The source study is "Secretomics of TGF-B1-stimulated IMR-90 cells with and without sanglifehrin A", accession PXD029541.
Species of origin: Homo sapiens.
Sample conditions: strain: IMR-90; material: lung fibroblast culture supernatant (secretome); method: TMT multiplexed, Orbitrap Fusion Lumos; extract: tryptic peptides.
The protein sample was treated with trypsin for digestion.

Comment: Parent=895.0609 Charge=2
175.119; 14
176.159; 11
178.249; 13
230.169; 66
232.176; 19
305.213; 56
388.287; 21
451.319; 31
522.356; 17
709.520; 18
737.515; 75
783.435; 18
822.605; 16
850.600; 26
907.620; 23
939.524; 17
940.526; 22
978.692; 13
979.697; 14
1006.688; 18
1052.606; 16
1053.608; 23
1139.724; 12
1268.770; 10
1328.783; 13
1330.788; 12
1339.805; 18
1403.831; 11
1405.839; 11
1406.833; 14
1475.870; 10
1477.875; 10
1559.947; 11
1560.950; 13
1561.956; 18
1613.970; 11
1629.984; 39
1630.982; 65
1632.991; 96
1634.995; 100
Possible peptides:
* (tmtpro)-K(tmtpro)IGVC(cam)TAK(tmtpro) (confident)
Modified residues: a TMTpro tag on the N-terminus, a TMTpro tag on K1, carbamidomethylation on C5 and a TMTpro tag on K8
Elemental formula: C61[13C]21H144N14[15N]6O20S
Error: -2.3 ppm
Explained intensity: 35%
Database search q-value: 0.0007
Precursor neutral mass: 1788.107 Da
Stretches of unproven order: C5-T6
What each peak is: 737.515 (b1), 305.213 (whole tag), 451.319 (y1), 850.600 (b2), 907.620 (b3), 783.435 (y4), 709.520 (a1), 1006.688 (b4), 939.524 (y6), 522.356 (y2), 1052.606 (y7), 822.605 (a2), 979.697 (a4+i), 978.692 (a4)